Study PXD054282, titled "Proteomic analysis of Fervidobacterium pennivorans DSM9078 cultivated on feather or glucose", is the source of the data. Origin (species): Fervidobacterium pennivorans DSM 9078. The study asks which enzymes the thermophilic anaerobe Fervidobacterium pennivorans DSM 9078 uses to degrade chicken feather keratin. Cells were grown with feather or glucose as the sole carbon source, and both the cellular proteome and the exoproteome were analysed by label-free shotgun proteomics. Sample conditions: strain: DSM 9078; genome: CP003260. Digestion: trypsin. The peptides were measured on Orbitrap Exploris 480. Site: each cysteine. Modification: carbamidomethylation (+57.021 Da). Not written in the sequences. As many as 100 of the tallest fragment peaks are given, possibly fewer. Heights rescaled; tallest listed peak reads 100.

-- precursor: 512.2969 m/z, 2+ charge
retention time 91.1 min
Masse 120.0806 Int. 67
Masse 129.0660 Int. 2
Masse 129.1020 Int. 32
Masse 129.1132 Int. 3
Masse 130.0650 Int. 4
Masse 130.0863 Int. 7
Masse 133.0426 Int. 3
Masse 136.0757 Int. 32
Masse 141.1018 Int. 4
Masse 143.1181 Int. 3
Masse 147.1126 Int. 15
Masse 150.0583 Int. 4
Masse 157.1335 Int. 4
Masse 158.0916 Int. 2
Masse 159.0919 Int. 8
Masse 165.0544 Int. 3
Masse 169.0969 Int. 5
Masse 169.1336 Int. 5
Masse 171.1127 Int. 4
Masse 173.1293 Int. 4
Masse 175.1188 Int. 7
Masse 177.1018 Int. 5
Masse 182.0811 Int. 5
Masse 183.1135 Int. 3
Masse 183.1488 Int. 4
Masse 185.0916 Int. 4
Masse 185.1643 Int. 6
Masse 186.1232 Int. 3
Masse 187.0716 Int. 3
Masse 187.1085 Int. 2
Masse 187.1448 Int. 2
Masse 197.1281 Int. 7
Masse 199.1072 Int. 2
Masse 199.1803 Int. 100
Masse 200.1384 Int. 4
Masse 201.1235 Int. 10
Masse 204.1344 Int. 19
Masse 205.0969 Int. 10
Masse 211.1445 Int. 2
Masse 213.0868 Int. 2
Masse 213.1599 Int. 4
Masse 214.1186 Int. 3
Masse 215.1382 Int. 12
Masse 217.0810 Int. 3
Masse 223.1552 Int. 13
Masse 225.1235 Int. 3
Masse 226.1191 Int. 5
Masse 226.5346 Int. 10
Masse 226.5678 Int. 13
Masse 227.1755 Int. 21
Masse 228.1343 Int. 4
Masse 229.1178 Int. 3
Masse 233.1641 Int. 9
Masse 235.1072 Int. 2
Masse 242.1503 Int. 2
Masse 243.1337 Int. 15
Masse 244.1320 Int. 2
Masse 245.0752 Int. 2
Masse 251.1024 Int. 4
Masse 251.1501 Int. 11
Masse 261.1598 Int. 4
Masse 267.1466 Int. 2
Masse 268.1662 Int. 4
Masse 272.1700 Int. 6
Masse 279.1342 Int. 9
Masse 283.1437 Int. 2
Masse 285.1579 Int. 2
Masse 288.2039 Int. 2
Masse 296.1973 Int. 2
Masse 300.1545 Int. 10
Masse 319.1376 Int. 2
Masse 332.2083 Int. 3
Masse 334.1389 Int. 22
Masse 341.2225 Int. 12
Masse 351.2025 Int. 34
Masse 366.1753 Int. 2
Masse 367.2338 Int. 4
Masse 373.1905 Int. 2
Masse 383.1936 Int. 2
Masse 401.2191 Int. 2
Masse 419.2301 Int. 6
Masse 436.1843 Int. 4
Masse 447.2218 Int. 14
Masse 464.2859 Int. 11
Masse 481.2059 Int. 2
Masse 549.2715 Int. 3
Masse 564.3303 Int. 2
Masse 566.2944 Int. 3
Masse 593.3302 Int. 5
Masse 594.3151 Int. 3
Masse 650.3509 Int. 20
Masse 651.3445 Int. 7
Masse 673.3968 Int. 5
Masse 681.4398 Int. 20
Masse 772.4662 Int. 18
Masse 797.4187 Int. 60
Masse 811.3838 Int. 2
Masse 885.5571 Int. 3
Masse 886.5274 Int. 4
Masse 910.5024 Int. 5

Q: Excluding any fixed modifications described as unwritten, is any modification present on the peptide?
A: No, none.

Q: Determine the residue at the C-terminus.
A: K = lysine.

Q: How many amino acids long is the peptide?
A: Its length is 9 residues.

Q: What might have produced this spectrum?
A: LIFGELFGK - 99%

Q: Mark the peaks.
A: 147.1126 y1 +K, 204.1344 y2 +G, 351.2025 y3 +F, 464.2859 y4 +L, 593.3302 y5 +E, 650.3509 y6 +G, 797.4187 y7 +F, 910.5024 y8 +I, 227.1755 b2 +LI, 673.3968 b6, 129.1020 y1-H2O, 130.0863 y1-NH3, 186.1232 y2-H2O, 187.1085 y2-NH3, 199.1803 a2, 177.1018 int FG-CO, 187.0716 int GE, 205.0969 int FG, 215.1382 int EL-CO, 225.1235 int EL-H2O, 233.1641 int IF-CO, 243.1337 int EL, 261.1598 int IF, 300.1545 int GEL, 334.1389 int FGE, 447.2218 int IFGE, 120.0806 imm. F

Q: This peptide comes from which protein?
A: Purine nucleoside phosphorylase (Ferpe_0787, H9UBL1), residues 63 to 71.

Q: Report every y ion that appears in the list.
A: y1, y2, y3, y4, y5, y6, y7 and y8.